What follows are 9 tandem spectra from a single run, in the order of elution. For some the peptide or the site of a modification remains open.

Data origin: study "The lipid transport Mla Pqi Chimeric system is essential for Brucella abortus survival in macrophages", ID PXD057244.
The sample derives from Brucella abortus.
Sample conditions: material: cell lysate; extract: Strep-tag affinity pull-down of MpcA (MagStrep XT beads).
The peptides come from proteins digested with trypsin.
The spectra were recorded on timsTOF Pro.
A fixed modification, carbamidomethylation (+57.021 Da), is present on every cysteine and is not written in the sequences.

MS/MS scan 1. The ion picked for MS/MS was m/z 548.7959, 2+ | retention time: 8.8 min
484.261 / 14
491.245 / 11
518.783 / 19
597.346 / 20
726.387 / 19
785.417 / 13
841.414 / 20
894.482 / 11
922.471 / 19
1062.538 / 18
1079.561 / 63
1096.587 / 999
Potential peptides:
- VRDEITAHR 90%
Calculated monoisotopic mass: 1095.5785 Da
What each peak is: 484.261 y4 | 597.346 y5 | 726.387 y6 | 841.414 y7 | 785.417 b7 | 922.471 b8 | 894.482 a8 | 1096.587 precursor

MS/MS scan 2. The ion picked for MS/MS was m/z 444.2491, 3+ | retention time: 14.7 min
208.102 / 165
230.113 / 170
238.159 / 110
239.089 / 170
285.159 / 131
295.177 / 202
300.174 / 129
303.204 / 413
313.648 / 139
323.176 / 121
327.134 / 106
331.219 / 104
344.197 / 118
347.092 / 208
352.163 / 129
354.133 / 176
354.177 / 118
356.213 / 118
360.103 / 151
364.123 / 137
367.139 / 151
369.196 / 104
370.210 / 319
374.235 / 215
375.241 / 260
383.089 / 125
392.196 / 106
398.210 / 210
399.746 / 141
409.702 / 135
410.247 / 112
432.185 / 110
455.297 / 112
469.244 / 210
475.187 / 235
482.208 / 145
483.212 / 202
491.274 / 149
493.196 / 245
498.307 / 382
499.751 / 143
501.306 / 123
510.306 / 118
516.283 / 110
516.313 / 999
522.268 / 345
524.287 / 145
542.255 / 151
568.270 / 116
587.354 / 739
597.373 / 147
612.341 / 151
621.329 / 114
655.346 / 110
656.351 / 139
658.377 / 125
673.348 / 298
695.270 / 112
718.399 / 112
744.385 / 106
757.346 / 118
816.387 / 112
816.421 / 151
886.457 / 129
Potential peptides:
- LKTGADSAAAAAVGK 90%
Calculated monoisotopic mass: 1329.7252 Da
What each peak is: 303.204 y3 | 374.235 y4 | 516.313 y6 | 587.354 y7 | 658.377 y8 | 673.348 b7 | 744.385 b8 | 886.457 b10 | 655.346 b7-H2O | 230.113 int TGA

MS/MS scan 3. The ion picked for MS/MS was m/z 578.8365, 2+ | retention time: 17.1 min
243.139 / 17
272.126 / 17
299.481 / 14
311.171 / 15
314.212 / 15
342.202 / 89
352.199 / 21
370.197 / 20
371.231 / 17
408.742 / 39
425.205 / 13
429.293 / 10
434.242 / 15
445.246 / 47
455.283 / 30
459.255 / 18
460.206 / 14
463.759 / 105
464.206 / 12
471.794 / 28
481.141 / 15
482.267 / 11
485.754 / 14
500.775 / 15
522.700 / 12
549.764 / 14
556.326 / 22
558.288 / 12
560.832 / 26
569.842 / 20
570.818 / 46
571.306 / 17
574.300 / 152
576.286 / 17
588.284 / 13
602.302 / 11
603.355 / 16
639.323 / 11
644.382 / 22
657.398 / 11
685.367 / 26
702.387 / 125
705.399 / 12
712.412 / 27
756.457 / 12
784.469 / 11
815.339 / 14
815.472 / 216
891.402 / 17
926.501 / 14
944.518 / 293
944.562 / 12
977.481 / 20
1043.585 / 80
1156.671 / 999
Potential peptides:
- LVELKEAAQR 99%
Calculated monoisotopic mass: 1155.6612 Da
What each peak is: 445.246 y4 | 574.300 y5 | 702.387 y6 | 815.472 y7 | 944.518 y8 | 1043.585 y9 | 342.202 b3 | 455.283 b4 | 712.412 b6 | 685.367 y6-NH3 | 926.501 y8-H2O | 463.759 y8-H2O^2+ | 314.212 a3 | 569.842 precursor-H2O^2+ | 1156.671 precursor | 272.126 int EAA | 371.231 int ELK

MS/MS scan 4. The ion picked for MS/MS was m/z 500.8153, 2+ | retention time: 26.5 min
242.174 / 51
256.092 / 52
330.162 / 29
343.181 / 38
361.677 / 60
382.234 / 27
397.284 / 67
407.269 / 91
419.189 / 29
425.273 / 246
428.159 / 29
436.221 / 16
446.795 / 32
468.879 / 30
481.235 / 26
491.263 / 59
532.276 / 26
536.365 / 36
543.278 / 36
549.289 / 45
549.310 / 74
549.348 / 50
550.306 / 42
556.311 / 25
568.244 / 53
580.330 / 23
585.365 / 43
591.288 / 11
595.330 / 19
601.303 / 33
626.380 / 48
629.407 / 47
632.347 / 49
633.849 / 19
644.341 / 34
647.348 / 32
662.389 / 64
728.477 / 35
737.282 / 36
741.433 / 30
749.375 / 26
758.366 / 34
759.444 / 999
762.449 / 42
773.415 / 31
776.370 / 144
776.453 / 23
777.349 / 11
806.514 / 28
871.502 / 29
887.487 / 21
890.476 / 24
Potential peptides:
- LKPILTMGK 98%
Calculated monoisotopic mass: 999.6151 Da
What each peak is: 436.221 y4 | 549.310 y5 | 662.389 y6 | 759.444 y7 | 419.189 y4-NH3 | 532.276 y5-NH3 | 741.433 y7-H2O | 425.273 int PILT

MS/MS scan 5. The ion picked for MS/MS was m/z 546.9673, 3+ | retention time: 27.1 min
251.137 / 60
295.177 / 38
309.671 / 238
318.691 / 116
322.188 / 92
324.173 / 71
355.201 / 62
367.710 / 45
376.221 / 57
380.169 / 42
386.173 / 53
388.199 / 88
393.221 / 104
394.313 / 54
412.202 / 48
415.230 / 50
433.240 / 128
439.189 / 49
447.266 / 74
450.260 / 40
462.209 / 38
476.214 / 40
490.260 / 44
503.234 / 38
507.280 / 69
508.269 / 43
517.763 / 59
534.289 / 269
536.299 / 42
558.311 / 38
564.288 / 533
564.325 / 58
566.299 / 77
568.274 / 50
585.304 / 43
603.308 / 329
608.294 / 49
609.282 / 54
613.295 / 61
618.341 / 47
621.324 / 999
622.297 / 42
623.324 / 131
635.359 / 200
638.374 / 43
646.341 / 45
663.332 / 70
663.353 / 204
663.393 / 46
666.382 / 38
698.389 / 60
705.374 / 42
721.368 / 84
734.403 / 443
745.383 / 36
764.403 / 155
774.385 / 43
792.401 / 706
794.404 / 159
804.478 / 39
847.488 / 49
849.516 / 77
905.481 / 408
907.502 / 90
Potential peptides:
- ALHANGVEILSTGGTAK 99%
Calculated monoisotopic mass: 1637.8737 Da
What each peak is: 376.221 y4 | 433.240 y5 | 534.289 y6 | 621.324 y7 | 734.403 y8 | 367.710 y8^2+ | 847.488 y9 | 322.188 b3 | 393.221 b4 | 564.288 b6 | 663.353 b7 | 792.401 b8 | 905.481 b9 | 415.230 y5-H2O | 603.308 y7-H2O | 646.341 b7-NH3 | 774.385 b8-H2O | 623.324 b13-H2O^2+ | 635.359 a7 | 764.403 a8 | 380.169 int HANG

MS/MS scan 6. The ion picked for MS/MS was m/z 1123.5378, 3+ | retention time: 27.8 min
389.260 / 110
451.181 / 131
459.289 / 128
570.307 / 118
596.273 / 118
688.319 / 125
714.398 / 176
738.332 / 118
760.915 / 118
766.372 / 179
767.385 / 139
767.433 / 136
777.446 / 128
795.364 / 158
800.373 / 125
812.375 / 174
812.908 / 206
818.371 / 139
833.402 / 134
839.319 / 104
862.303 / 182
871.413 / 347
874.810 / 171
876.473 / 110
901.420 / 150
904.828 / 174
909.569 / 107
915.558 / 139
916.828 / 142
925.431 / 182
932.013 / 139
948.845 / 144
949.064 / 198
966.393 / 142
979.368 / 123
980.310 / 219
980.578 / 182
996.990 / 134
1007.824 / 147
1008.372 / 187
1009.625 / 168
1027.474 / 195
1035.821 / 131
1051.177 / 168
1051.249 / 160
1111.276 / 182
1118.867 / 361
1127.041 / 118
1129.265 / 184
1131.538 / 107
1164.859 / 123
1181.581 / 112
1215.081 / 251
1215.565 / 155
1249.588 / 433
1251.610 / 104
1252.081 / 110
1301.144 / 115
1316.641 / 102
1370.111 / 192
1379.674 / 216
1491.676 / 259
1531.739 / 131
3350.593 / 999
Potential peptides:
- EAGENISAVAPAANQQAGSANTQADGAQDTAALQK 60%
What each peak is: 459.289 y4 | 1316.641 y13 | 1531.739 y15 | 766.372 y15^2+ | 1249.588 y26^2+ | 871.413 b9 | 1181.581 b13 | 596.273 b6-H2O | 925.431 b10-NH3

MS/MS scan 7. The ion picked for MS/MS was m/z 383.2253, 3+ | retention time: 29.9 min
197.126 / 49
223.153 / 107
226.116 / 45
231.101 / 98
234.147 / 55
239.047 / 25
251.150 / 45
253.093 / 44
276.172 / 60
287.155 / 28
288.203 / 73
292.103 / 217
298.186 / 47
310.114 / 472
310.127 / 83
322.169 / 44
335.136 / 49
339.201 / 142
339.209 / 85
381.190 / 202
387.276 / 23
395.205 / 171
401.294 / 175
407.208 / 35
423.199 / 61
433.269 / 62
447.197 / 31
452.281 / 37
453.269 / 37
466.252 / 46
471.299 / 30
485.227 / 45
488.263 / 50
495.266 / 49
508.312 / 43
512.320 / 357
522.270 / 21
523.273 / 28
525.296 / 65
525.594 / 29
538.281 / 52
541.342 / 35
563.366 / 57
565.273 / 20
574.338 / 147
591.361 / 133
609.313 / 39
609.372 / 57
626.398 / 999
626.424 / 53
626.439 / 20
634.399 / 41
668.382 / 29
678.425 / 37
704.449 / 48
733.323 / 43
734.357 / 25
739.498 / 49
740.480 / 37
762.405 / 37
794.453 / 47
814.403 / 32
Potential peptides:
- VGDHLPQLIR 85%
Calculated monoisotopic mass: 1146.6509 Da
What each peak is: 288.203 y2 | 401.294 y3 | 626.398 y5 | 522.270 b5 | 512.320 y4-NH3 | 609.372 y5-NH3 | 310.114 int GDH | 339.201 int LPQ | 423.199 int GDHL

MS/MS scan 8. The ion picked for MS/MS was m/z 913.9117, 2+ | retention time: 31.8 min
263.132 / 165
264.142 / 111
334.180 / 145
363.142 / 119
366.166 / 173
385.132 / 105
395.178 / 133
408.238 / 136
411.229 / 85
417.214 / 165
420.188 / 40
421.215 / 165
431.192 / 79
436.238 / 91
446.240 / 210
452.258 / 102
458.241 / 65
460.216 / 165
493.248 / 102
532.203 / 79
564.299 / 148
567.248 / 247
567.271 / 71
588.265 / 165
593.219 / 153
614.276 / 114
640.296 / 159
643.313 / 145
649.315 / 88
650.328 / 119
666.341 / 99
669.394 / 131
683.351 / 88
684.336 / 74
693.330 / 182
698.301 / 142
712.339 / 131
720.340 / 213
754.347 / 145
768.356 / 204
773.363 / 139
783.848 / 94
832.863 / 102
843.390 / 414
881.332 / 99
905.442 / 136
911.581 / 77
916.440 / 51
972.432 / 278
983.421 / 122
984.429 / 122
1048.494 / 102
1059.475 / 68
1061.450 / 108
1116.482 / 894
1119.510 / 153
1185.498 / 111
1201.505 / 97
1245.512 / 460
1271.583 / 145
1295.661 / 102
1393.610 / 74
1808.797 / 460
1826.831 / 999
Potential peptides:
- YVATFEGSEAEMTYTK 99%
Calculated monoisotopic mass: 1825.8080 Da
What each peak is: 411.229 y3 | 643.313 y5 | 843.390 y7 | 972.432 y8 | 1059.475 y9 | 1116.482 y10 | 1245.512 y11 | 334.180 b3 | 768.356 b7 | 984.429 b9 | 754.347 y6-H2O | 417.214 b4-H2O | 693.330 b6-H2O | 366.166 int TYT

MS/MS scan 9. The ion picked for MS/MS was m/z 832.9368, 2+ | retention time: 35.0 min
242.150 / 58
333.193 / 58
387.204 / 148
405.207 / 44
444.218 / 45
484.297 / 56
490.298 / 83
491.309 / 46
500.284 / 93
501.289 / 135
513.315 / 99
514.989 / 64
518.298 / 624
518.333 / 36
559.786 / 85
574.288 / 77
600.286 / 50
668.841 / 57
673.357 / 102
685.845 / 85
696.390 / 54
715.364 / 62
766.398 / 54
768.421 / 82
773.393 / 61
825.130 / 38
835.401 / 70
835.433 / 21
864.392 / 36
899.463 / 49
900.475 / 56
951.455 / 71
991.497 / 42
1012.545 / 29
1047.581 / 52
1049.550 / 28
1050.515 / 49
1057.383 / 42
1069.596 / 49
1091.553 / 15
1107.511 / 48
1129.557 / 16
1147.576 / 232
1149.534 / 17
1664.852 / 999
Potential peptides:
- EFKLPVYDTPQATR 90%
Calculated monoisotopic mass: 1663.8570 Da
What each peak is: 673.357 y6 | 951.455 y8 | 1050.515 y9 | 1147.576 y10 | 574.288 y10^2+ | 768.421 y13^2+ | 405.207 b3 | 518.298 b4 | 1129.557 y10-H2O | 387.204 b3-H2O | 500.284 b4-H2O | 490.298 a4 | 1664.852 precursor